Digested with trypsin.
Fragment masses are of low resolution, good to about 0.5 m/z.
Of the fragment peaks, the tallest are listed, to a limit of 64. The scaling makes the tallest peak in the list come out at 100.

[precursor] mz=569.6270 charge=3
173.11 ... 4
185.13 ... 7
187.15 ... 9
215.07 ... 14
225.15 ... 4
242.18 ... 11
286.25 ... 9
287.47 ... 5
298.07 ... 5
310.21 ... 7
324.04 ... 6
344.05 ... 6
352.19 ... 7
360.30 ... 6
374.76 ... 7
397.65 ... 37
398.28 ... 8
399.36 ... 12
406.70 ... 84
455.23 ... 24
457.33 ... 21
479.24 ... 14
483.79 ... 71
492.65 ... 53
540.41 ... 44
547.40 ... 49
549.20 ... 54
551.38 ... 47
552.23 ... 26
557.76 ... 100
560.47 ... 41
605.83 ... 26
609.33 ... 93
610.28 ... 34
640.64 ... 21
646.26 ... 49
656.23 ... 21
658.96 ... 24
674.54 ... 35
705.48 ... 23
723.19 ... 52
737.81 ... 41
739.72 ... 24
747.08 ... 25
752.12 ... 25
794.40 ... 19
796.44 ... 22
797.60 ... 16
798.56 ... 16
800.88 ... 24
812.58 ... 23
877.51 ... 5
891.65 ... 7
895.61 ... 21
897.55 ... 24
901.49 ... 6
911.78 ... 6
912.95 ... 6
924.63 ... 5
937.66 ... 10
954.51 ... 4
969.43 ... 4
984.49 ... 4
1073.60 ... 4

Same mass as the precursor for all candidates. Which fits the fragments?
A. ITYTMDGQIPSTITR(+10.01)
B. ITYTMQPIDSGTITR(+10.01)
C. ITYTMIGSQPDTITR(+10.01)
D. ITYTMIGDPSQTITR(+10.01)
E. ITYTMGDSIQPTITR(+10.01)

ITYTMIGDPSQTITR(+10.01), listed as D.

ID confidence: confident, 99%
Ions assigned: y1 = 185.13, a2 = 187.15, b2 = 215.07, y2 = 286.25, b3-H2O = 360.30, y3 = 399.36, y7++ = 406.70, y8-H2O++ = 455.23, b4 = 479.24, y9++ = 492.65, b10++ = 540.41, y10++ = 549.20, y11-H2O++ = 605.83, b6-H2O = 705.48, b6 = 723.19, y13++ = 747.08, y7-H2O = 794.40, y7 = 812.58, b8-H2O = 877.51, b8 = 895.61, y9 = 984.49